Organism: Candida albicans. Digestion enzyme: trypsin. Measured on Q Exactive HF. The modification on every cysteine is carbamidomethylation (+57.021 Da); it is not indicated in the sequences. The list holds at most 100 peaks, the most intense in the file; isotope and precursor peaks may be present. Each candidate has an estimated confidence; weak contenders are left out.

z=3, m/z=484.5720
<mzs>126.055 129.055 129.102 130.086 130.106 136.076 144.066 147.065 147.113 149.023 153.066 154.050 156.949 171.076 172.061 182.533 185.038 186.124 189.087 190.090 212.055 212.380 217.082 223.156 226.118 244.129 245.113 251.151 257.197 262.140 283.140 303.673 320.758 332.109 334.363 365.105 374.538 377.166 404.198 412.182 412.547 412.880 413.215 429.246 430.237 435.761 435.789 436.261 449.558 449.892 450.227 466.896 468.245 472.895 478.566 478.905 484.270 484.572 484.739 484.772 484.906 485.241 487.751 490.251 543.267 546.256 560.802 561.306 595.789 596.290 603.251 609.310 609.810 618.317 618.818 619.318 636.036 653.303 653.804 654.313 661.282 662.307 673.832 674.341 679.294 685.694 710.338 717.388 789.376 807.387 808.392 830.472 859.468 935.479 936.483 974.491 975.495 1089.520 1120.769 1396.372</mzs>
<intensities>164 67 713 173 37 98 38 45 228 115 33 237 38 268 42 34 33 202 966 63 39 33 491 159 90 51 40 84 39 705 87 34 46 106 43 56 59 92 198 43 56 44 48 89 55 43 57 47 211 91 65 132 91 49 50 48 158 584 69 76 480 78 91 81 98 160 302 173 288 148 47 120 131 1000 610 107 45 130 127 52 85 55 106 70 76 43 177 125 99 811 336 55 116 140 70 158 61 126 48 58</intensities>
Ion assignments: y1 +K at 147.113, y2 +D at 262.140, y3 +D at 377.166, y3++ at 189.087, y4 +L at 490.251, y6 +GY at 710.338, y7 +P at 807.387, y7++ at 404.198, y8 +K at 935.479, y8++ at 468.245, y10++ +GK at 560.802, y11++ +D at 618.317, y11+++ at 412.547, b2 +SE at 217.082, b3 +D at 332.109, b11++ at 595.789, y1-H2O at 129.102, y1-NH3 at 130.086, y2-H2O at 244.129, y2-NH3 at 245.113, y7-H2O at 789.376, y11-H2O++ at 609.310, y12-H2O++ at 673.832, prec-H2O+++ at 478.566, prec+++ at 484.572, internal GK at 186.124, internal KK at 257.197, internal DGKK at 429.246, internal PGYLD at 546.256, internal PGYLDD at 661.282, imm Y at 136.076, y1-H2O isotope at 130.106, y11+++ isotope at 412.880, y11+++ 2nd isotope at 413.215, prec+++ isotope at 484.906, prec+++ 2nd isotope at 485.241, y10++ isotope at 561.306, b11++ isotope at 596.290, y11-H2O++ isotope at 609.810, y11++ isotope at 618.818, y11++ 2nd isotope at 619.318, y7 isotope at 808.392, y8 isotope at 936.483
Putative peptide: SEDGKKPGYLDDK
Reliability: 0.99
Mods: none
Chemical formula: C62H98N16O24
Theoretical neutral mass: 1450.6940 Da
Error: +0.1 ppm
Share of listed intensity explained: 70%
Bonds covered: 9 of 12
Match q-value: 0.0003
Protein: Glucose-6-phosphate 1-dehydrogenase (ZWF1, A0A1D8PEG2)
Location: 297-309